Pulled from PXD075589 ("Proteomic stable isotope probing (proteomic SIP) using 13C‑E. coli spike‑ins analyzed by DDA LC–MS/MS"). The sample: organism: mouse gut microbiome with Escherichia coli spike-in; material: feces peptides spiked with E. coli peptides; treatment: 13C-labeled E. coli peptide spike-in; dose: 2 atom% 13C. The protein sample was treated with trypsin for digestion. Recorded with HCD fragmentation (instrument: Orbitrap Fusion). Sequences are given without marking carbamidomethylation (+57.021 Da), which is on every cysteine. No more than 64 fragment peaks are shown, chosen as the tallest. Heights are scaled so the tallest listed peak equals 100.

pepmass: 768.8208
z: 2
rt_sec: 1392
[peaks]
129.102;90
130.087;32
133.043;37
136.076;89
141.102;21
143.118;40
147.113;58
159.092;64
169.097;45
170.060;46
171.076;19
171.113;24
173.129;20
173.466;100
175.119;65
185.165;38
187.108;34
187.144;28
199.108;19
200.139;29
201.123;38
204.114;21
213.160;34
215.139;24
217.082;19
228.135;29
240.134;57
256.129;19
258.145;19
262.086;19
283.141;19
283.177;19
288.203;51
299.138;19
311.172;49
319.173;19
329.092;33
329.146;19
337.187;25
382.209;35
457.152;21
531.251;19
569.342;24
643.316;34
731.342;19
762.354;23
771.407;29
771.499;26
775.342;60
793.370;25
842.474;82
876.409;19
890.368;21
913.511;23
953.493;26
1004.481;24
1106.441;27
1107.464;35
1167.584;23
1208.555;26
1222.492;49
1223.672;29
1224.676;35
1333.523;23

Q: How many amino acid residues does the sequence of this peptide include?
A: 12 residues long.

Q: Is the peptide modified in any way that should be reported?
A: The answer is no.

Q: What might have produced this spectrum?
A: WQDCANACNEIR
Conf.: 99%

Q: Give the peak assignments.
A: 175.12 = y1; 159.09 = imm(W); 288.20 = y2; 1222.49 = y10; 133.04 = imm(C(cam)); 1107.46 = y9; 762.35 = y6; 1333.52 = y11-NH3; 876.41 = y7